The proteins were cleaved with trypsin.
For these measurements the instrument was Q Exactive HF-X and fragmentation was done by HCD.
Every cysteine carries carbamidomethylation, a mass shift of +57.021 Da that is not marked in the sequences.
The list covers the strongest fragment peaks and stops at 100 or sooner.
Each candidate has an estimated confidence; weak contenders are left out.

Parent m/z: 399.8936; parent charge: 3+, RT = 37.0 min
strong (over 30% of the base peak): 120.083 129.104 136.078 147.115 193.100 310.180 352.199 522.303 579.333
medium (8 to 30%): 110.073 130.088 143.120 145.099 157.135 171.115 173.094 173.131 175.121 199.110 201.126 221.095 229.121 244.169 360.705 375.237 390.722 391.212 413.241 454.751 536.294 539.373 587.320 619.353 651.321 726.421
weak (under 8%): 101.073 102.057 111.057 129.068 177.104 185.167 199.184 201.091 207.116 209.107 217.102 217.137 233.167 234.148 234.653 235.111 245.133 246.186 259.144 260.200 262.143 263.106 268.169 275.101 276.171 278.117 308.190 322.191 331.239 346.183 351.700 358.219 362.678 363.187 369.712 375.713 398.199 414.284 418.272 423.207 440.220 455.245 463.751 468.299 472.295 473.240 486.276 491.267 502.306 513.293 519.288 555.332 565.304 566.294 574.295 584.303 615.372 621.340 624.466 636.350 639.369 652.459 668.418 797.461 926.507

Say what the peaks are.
[(147.12, "y1+"), (234.15, "y2+"), (418.27, "y4+"), (555.33, "y5+"), (668.42, "y6+"), (797.46, "y7+"), (926.51, "y8+"), (513.29, "y9++"), (173.09, "b2+"), (129.10, "y1-H2O+"), (130.09, "y1-NH3+"), (201.13, "y4-NH3++"), (390.72, "y7-NH3++"), (454.75, "y8-H2O++"), (455.25, "y8-NH3++"), (145.10, "a2+"), (244.17, "a3+"), (102.06, "immonium E"), (110.07, "immonium H")]

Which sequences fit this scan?
TAVEELHAISK
Chance of being right: 99%

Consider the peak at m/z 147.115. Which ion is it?
m/z 147.115 represents y1+, namely the last residue (K), charge 1+.

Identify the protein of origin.
Chaperonin GroEL (groL, A0AAW9JW03, Carnobacterium maltaromaticum), residues 125 to 135; the same sequence is also encoded elsewhere (other genes: 1).

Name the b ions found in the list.
b2.